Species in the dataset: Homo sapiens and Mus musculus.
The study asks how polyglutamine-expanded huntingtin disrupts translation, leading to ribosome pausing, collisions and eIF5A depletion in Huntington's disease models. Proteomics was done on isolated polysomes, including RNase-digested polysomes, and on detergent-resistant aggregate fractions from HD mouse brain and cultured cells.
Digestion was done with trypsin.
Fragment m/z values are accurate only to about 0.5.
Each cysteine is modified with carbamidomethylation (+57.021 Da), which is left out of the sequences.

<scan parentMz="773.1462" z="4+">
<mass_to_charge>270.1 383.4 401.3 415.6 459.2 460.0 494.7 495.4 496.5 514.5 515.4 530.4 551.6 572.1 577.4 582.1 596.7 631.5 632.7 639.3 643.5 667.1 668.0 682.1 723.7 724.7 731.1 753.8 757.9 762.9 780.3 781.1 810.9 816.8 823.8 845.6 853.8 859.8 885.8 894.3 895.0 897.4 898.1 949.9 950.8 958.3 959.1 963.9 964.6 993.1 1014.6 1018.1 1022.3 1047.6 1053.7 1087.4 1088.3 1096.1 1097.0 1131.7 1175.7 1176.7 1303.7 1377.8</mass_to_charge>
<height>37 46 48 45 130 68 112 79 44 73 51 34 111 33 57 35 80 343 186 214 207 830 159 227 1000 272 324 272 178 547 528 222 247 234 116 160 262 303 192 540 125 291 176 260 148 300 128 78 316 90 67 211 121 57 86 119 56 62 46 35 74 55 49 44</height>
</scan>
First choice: ISSLLEEQFQQGK[Carbamyl]LLACIASRPGQCGR
Confidence: fairly high, 90%
PTMs: carbamylation on K13
Theoretical neutral mass: 3088.5546 Da
Intensity explained: 54%
Cleavages seen: 17 of 26
Observed mass: 3088.556 Da
Interpreted peaks: b3-18 = 270.1 | b4-18 = 383.4 | b4 = 401.3 | y7^2+ = 415.6 | y8^2+ = 459.2 | y9^2+ = 494.7 | b5 = 514.5 | y10^2+ = 551.6 | y11^2+ = 631.5 | y17^3+ = 639.3 | b6 = 643.5 | y12^2+ = 667.1 | y13^2+ = 723.7 | y19^3+ = 731.1 | b13-17^2+ or b13-18^2+ = 757.9 | y14^2+ = 780.3 | y22^3+ = 859.8 | y16^2+ = 894.3 | y23^3+ = 897.4 | y17^2+ = 958.3 | y25^3+ = 963.9 | y26^3+ = 993.1 | y18^2+ = 1022.3 | b9 = 1047.6 | b19^2+ = 1087.4 | b10 = 1175.7 | b10 13C = 1176.7 | b11 = 1303.7